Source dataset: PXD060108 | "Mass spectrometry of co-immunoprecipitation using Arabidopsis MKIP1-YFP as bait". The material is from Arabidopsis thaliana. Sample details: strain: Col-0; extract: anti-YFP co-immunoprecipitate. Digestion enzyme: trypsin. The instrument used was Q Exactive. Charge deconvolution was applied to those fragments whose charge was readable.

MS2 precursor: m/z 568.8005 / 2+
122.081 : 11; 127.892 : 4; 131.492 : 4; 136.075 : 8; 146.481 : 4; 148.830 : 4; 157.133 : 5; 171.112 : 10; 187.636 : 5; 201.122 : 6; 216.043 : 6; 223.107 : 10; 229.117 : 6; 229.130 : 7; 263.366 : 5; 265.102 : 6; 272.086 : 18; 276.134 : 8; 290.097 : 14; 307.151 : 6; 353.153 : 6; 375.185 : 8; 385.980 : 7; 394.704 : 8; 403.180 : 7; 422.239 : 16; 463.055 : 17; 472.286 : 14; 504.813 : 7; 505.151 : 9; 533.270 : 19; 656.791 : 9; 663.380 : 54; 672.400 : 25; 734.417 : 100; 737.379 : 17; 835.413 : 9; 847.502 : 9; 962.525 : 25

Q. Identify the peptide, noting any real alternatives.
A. SSDIAIQFQK (99%)

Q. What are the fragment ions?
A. 201.122 = internal-DI-CO, 229.117 = internal-DI, 272.086 = b(3)-H2O, 276.134 = internal-QF, 290.097 = b(3), 375.185 = a(4), 403.180 = b(4), 422.239 = y(3), 533.270 = y(4)-NH3, 663.380 = y(5), 734.417 = y(6), 847.502 = y(7), 962.525 = y(8)

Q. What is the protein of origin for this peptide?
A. Protein IQ-DOMAIN 28 (IQD28, Q8GZ87), residues 159 to 168 (not unique: other genes encoding it, 3).

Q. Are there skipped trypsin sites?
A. The peptide contains none.